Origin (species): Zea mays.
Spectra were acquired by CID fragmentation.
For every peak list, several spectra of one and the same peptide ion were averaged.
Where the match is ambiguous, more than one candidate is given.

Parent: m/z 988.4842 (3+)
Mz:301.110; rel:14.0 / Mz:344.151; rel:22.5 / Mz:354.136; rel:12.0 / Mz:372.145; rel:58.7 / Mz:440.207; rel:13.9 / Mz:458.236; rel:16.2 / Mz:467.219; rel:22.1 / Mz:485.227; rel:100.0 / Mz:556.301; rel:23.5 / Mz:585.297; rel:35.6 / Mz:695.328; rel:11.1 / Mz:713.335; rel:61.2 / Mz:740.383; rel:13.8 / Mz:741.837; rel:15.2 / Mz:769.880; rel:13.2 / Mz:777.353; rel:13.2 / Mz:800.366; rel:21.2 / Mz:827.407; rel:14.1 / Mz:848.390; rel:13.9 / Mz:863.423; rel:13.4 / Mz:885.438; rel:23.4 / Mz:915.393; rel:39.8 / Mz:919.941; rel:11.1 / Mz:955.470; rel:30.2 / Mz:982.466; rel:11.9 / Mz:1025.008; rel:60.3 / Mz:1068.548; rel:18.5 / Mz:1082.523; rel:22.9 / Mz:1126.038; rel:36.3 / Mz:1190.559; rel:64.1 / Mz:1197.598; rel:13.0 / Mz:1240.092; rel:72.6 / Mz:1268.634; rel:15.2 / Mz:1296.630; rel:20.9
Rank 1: AGN(+0.98)GAIVESDPLNWGAAAAELAGSHLDEVK
Estimated confidence: 99%
Other contenders: -
Formula: C128H199N35O46 | Calculated monoisotopic mass: 2962.4308 Da | Explained intensity: 84% | Protein: Phenylalanine/tyrosine ammonia-lyase (PAL1, Q8VXG7) | Residues whose order the peaks leave open: A1-G4, P11-L12, N13-W14, G15-A18, A22-G23, H25-K30
Interpreted peaks:
Mz:301.110; rel:14.0; annotation:b4 / Mz:344.151; rel:22.5; annotation:a5 / Mz:354.136; rel:12.0; annotation:b5-18 / Mz:372.145; rel:58.7; annotation:b5 / Mz:440.207; rel:13.9; annotation:internal-DPLN / Mz:458.236; rel:16.2; annotation:? / Mz:467.219; rel:22.1; annotation:b6-18 / Mz:485.227; rel:100.0; annotation:b6 / Mz:556.301; rel:23.5; annotation:? / Mz:585.297; rel:35.6; annotation:? / Mz:695.328; rel:11.1; annotation:b8-18 / Mz:713.335; rel:61.2; annotation:b8 / Mz:740.383; rel:13.8; annotation:y6 / Mz:741.837; rel:15.2; annotation:? / Mz:769.880; rel:13.2; annotation:y16^2 / Mz:777.353; rel:13.2; annotation:? / Mz:800.366; rel:21.2; annotation:b9 / Mz:827.407; rel:14.1; annotation:y7 / Mz:848.390; rel:13.9; annotation:? / Mz:863.423; rel:13.4; annotation:? / Mz:885.438; rel:23.4; annotation:? / Mz:915.393; rel:39.8; annotation:b10 / Mz:919.941; rel:11.1; annotation:y18^2 / Mz:955.470; rel:30.2; annotation:y9 / Mz:982.466; rel:11.9; annotation:prec-18^3 / Mz:1025.008; rel:60.3; annotation:y20^2 / Mz:1068.548; rel:18.5; annotation:y10 / Mz:1082.523; rel:22.9; annotation:y21^2 / Mz:1126.038; rel:36.3; annotation:y22^2 / Mz:1190.559; rel:64.1; annotation:y23^2 / Mz:1197.598; rel:13.0; annotation:y11 / Mz:1240.092; rel:72.6; annotation:y24^2 / Mz:1268.634; rel:15.2; annotation:y12 / Mz:1296.630; rel:20.9; annotation:y25^2